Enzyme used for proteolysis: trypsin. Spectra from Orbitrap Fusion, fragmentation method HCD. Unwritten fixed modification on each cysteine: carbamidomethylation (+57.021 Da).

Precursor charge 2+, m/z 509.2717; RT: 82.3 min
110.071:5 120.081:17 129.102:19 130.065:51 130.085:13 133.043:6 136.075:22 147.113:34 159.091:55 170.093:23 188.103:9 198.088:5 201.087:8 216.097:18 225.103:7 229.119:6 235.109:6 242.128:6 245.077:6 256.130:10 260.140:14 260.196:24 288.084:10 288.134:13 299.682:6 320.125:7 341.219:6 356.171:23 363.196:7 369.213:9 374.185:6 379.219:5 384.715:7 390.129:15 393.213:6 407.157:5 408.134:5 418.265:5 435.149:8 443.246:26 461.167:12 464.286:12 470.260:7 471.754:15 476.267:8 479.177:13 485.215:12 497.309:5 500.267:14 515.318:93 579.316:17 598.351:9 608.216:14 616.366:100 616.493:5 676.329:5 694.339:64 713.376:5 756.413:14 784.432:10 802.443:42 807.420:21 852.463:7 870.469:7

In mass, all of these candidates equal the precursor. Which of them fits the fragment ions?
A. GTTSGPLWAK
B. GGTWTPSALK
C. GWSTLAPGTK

Result: B, GGTWTPSALK. The b and y ions that match come to 1 for A, 7 for B and 1 for C.

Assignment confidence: 99%
Assignments:
616.366: y6+
515.318: y5+
159.091: W immonium
802.443: y7+
147.113: y1+
443.246: y8-H2O++
260.196: y2+
129.102: y1-H2O+
216.097: b3+
471.754: y9-H2O++
260.140: int TW-CO
500.267: precursor-H2O++
288.134: int TW
130.085: y1-NH3+
485.215: b5-H2O+
256.130: int PSA
784.432: y7-H2O+
598.351: y6-H2O+
188.103: a3+
369.213: int PSAL
393.213: y7-NH3++
299.682: y6-H2O++
418.265: y4+
497.309: y5-H2O+
198.088: b3-H2O+